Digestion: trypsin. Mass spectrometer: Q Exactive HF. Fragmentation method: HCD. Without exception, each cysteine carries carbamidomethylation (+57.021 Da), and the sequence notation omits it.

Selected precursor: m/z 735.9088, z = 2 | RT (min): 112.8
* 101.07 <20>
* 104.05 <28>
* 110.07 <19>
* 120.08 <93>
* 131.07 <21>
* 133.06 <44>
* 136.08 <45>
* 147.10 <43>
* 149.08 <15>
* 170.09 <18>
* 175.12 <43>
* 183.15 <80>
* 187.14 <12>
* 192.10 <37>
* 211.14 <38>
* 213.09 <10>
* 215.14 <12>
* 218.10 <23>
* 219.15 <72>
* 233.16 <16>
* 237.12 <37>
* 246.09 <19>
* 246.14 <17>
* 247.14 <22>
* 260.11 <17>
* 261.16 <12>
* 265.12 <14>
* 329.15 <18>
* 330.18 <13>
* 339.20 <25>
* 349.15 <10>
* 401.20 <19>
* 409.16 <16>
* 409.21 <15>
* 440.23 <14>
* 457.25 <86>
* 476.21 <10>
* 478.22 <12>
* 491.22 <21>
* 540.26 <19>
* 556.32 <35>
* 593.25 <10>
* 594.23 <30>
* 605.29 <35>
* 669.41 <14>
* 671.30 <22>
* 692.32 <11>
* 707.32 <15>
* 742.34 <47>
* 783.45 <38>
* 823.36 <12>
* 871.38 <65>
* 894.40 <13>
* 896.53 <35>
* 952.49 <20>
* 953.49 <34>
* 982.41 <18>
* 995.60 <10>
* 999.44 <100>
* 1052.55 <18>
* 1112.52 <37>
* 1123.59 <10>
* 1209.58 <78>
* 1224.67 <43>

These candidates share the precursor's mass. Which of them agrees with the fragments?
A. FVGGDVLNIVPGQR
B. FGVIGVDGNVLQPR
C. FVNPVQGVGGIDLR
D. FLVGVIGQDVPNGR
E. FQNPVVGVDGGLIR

The peptide is FVGGDVLNIVPGQR (A). Tally of matched b and y ions: 10 for A, 2 for B, 3 for C, 2 for D and 1 for E.

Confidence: very high
Identified fragments: 101.07 imm. Q; 120.08 imm. F; 175.12 y1; 219.15 a2; 247.14 b2; 329.15 int VGGD; 440.23 y4-NH3; 457.25 y4; 476.21 b5; 556.32 y5; 669.41 y6; 783.45 y7; 896.53 y8; 995.60 y9; 1224.67 y12